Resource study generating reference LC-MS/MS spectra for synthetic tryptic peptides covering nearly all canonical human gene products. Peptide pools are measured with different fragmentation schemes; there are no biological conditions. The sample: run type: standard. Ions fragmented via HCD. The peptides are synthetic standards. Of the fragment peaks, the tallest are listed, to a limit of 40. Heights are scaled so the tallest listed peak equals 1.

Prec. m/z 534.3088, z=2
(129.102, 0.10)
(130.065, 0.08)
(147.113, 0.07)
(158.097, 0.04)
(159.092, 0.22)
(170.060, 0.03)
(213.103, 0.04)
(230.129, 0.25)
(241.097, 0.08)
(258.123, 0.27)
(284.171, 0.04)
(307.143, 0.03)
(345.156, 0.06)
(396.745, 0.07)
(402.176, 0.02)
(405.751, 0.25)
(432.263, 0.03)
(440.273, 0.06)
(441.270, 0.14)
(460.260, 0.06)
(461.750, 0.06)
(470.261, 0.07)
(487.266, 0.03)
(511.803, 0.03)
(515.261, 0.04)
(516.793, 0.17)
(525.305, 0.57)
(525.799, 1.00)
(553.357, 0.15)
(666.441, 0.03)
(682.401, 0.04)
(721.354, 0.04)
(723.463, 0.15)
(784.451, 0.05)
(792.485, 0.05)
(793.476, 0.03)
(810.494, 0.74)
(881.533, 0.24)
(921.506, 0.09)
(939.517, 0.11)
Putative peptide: WASGILRHK [very strong]
Modifications: none
Theoretical neutral mass: 1066.6036 Da
Matched intensity: 84%
Backbone bonds with an ion: 8 of 8
Neutral mass: 1066.603 Da
Peak assignments: 129.10 (y1-H2O) | 147.11 (y1) | 159.09 (imm W) | 230.13 (a2) | 258.12 (b2) | 284.17 (y2) | 345.16 (b3) | 396.75 (y7-H2O++) | 402.18 (b4) | 405.75 (y7++) | 432.26 (y8-H2O++) | 440.27 (y3) | 441.27 (y8++) | 487.27 (a5) | 515.26 (b5) | 525.31 (precursor-H2O++) | 525.80 (precursor-NH3++) | 553.36 (y4) | 666.44 (y5) | 723.46 (y6) | 784.45 (b7) | 792.49 (y7-H2O) | 810.49 (y7) | 881.53 (y8) | 921.51 (b8)